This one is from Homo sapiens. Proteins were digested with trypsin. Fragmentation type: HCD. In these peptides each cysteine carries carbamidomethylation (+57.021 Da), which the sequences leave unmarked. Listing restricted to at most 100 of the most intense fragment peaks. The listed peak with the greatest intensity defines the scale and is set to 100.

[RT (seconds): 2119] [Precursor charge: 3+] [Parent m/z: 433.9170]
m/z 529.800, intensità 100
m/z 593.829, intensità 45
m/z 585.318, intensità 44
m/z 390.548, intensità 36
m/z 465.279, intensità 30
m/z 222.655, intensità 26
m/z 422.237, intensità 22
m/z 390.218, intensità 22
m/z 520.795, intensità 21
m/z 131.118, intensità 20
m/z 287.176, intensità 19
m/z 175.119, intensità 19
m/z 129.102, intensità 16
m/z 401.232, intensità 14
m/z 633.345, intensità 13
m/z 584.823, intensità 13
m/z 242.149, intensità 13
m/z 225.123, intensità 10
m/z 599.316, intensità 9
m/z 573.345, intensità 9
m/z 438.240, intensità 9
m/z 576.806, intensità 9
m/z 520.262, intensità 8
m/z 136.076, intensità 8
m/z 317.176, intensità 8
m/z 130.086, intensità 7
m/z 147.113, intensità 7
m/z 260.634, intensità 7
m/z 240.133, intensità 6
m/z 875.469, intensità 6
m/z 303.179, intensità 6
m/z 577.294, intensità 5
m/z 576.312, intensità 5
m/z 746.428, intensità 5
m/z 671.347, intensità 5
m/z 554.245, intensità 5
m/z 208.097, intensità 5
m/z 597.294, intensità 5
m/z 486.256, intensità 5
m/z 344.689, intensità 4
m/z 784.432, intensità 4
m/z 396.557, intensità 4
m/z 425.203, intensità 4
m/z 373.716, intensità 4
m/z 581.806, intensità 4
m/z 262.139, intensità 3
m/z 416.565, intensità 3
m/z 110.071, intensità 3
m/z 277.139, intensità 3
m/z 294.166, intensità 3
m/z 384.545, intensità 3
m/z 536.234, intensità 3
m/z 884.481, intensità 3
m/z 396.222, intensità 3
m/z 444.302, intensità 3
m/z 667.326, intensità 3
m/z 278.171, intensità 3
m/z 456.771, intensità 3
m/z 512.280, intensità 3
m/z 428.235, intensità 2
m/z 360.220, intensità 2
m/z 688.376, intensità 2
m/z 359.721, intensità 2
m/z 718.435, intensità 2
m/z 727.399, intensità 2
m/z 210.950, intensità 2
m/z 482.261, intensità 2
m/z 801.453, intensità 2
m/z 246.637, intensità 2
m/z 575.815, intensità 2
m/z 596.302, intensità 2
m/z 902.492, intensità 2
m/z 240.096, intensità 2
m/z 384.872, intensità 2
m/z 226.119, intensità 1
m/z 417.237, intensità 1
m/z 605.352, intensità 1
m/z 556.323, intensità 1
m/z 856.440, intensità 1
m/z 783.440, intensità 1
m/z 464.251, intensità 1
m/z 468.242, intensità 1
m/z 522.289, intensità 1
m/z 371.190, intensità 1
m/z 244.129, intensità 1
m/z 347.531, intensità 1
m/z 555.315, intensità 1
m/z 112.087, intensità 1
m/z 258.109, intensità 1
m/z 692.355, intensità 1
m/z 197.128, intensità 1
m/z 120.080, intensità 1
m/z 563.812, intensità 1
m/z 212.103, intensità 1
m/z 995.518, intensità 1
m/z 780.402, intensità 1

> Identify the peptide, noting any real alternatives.
LQEKLDELRR (very strong)

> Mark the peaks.
  529.80 y8^2+
  593.83 y9^2+
  585.32 y9-NH3^2+
  465.28 y7^2+
  222.66 y3^2+
  520.80 y8-H2O^2+
  287.18 y4^2+
  175.12 y1
  401.23 y6^2+
  584.82 y9-H2O^2+
  242.15 b2
  225.12 b2-NH3
  573.35 y4
  671.35 y5-NH3
  486.26 EKLD internal
  344.69 y5^2+
  784.43 y6-NH3
  396.56 y9^3+ M+1
  396.22 y9^3+
  444.30 y3
  278.17 y4-H2O^2+
  688.38 y5
  727.40 b6
  482.26 b4-NH3
  801.45 y6
  240.10 QE-H2O internal
  556.32 y4-NH3
  856.44 b7
  783.44 y6-H2O
  371.19 b3
  112.09 imm. R-NH3
  258.11 QE internal